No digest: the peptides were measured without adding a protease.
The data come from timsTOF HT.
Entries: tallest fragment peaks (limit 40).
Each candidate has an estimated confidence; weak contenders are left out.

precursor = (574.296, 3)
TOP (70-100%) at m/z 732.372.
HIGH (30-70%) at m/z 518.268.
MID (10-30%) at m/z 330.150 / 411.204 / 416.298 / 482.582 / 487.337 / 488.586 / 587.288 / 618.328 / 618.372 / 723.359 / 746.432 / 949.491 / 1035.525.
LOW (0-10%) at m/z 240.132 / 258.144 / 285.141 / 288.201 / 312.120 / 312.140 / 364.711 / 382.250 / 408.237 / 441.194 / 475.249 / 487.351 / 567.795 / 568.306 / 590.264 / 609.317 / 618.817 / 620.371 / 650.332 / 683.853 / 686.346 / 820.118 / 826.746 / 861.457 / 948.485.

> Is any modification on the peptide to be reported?
No, none.

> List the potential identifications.
KEPMTVSSDQMAKLR (prob. 99%)

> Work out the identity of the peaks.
[(732.37, "y13++"), (518.27, "y9++"), (1035.53, "y9"), (487.34, "y4"), (618.37, "y5"), (618.33, "y11++"), (746.43, "y6"), (330.15, "PMT internal"), (416.30, "y3"), (488.59, "y13+++"), (587.29, "b5"), (723.36, "y13-H2O++"), (312.14, "PMT-H2O internal"), (258.14, "b2"), (288.20, "y2"), (686.35, "b6"), (609.32, "y11-H2O++"), (683.85, "y12++"), (861.46, "y7"), (567.80, "y10++"), (285.14, "b5-H2O++"), (240.13, "b2-H2O"), (948.49, "y8")]